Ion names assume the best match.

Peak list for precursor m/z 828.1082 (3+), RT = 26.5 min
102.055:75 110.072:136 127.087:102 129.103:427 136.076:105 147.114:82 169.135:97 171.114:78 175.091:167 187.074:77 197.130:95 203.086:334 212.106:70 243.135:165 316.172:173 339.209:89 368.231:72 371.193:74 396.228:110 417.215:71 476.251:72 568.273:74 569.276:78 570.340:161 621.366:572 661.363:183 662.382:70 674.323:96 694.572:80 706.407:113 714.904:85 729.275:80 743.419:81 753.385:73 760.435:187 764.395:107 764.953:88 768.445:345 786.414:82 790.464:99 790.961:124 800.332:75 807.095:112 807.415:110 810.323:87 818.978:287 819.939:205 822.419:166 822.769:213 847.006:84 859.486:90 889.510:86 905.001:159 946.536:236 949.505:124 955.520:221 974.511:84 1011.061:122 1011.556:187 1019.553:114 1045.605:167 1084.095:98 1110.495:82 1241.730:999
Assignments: 147.114: y1 | 476.251: y5 | 661.363: y7 | 760.435: y8 | 946.536: y10 | 1045.605: y11 | 1241.730: y13 | 621.366: y13^2 | 790.464: y17^2 | 818.978: y18^2 | 905.001: y20^2 | 955.520: y21^2 | 1019.553: y22^2 | 203.086: b2 | 316.172: b3 | 674.323: b6 | 129.103: y1-H2O | 743.419: y8-NH3 | 1110.495: b12-H2O | 175.091: a2 | 169.135: int. PV-CO | 171.114: int. GI | 197.130: int. PV | 243.135: int. LE | 371.193: int. LEQ | 102.055: imm. E | 790.961: y17^2 M+1
Rank 1: AMLEQTGDGPAGIPVVSVVGKSNAGK
Match probability: 99%
Next best: none found
PTMs: none | Chemical formula: C106H180N30O36S | Theoretical neutral mass: 2481.2897 Da | Precursor mass error: +5.3 ppm | Explained intensity: 57% | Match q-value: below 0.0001 | Source protein: Molybdopterin-guanine dinucleotide biosynthesis protein MobB (DEACI_0232, A0A8S0X706) | Position in protein: 2-27 | Organism: Acididesulfobacillus acetoxydans | Precursor neutral mass: 2481.303 Da | Order not shown by the fragments: A1-M2, G7-D8, P10-I13, P14-V15, S17-V18, G20-K21, S22-G25

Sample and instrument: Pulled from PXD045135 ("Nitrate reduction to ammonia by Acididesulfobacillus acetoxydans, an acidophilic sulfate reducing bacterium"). Source species: Acididesulfobacillus acetoxydans. Sample details: strain: DSM 29876; material: cells; medium: anoxic basal medium with glycerol and yeast extract; time: mid-exponential phase; treatment: sulfate as electron acceptor (20 mM sulfate). Peptides were generated by digestion with trypsin. Precursors were fragmented using HCD; instrument: Orbitrap Exploris 480.